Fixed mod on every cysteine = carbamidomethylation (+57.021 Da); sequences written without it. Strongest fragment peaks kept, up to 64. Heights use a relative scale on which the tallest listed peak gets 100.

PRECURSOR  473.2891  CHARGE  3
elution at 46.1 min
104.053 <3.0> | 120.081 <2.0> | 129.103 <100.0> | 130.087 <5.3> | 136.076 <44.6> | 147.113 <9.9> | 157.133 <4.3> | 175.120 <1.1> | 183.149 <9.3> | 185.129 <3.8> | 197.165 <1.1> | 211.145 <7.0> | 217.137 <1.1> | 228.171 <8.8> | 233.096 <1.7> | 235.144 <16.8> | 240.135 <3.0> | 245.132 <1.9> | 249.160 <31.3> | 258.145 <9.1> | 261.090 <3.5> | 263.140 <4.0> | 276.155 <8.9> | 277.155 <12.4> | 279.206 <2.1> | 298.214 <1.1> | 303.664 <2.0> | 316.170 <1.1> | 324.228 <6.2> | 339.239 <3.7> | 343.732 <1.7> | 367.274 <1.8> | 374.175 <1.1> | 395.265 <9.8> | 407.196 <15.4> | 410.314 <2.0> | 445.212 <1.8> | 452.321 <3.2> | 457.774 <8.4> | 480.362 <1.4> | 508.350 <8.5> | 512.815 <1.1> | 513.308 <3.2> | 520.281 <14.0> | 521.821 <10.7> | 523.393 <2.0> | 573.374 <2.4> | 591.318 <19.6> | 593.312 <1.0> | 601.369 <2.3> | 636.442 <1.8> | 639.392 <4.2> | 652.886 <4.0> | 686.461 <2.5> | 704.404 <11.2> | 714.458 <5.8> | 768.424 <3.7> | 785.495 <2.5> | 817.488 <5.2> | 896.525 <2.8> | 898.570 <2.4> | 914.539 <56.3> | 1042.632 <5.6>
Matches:
1. IYVKPLLALMEK 0.99
PTMs: none; Formula: C68H116N14O16S; Monoisotopic mass: 1416.8414 Da; Error: +2.8 ppm; Share of listed intensity explained: 94%; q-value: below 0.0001; Protein: Phosphoribosylformylglycinamidine cyclo-ligase (purM, A0A102LFF6); Observed mass: 1416.845 Da
Peak identities:
104.053 <3.0> (imm. M) | 120.081 <2.0> (none) | 129.103 <100.0> (y(1)-18) | 130.087 <5.3> (y(1)-17) | 136.076 <44.6> (imm. Y) | 147.113 <9.9> (y(1)) | 157.133 <4.3> (internal-LA-28) | 175.120 <1.1> (none) | 183.149 <9.3> (internal-PL-28) | 185.129 <3.8> (internal-LA) | 197.165 <1.1> (none) | 211.145 <7.0> (internal-PL) | 217.137 <1.1> (internal-LM-28) | 228.171 <8.8> (internal-VK) | 233.096 <1.7> (internal-ME-28) | 235.144 <16.8> (internal-YV-28) | 240.135 <3.0> (none) | 245.132 <1.9> (internal-LM) | 249.160 <31.3> (a(2)) | 258.145 <9.1> (y(2)-18) | 261.090 <3.5> (internal-ME) | 263.140 <4.0> (internal-YV) | 276.155 <8.9> (y(2)) | 277.155 <12.4> (b(2)) | 279.206 <2.1> (none) | 298.214 <1.1> (internal-LLA) | 303.664 <2.0> (none) | 316.170 <1.1> (internal-ALM) | 324.228 <6.2> (internal-PLL) | 339.239 <3.7> (internal-KPL) | 343.732 <1.7> (none) | 367.274 <1.8> (none) | 374.175 <1.1> (internal-LME) | 395.265 <9.8> (internal-PLLA) | 407.196 <15.4> (y(3)) | 410.314 <2.0> (none) | 445.212 <1.8> (internal-ALME) | 452.321 <3.2> (internal-KPLL) | 457.774 <8.4> (y(8)(2+)) | 480.362 <1.4> (none) | 508.350 <8.5> (internal-PLLAL) | 512.815 <1.1> (y(9)-18(2+)) | 513.308 <3.2> (y(9)-17(2+)) | 520.281 <14.0> (y(4)) | 521.821 <10.7> (y(9)(2+)) | 523.393 <2.0> (none) | 573.374 <2.4> (a(5)) | 591.318 <19.6> (y(5)) | 593.312 <1.0> (none) | 601.369 <2.3> (b(5)) | 636.442 <1.8> (none) | 639.392 <4.2> (internal-PLLALM) | 652.886 <4.0> (y(11)(2+)) | 686.461 <2.5> (a(6)) | 704.404 <11.2> (y(6)) | 714.458 <5.8> (b(6)) | 768.424 <3.7> (none) | 785.495 <2.5> (none) | 817.488 <5.2> (y(7)) | 896.525 <2.8> (y(8)-18) | 898.570 <2.4> (b(8)) | 914.539 <56.3> (y(8)) | 1042.632 <5.6> (y(9))

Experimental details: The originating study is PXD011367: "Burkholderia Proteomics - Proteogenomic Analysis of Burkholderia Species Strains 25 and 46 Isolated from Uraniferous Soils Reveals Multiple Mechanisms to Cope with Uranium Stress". The sample is from Burkholderia sp. H5.7(2011). Recorded for this sample: strain: SRS-46; genome: SAMN08567954; material: cells; treatment: untreated (no uranium); dose: 0 µM uranium; time: 1 day; medium: 4 M medium with 0.04% yeast extract. Protease: trypsin. The mass spectrometer used for acquisition was Q Exactive.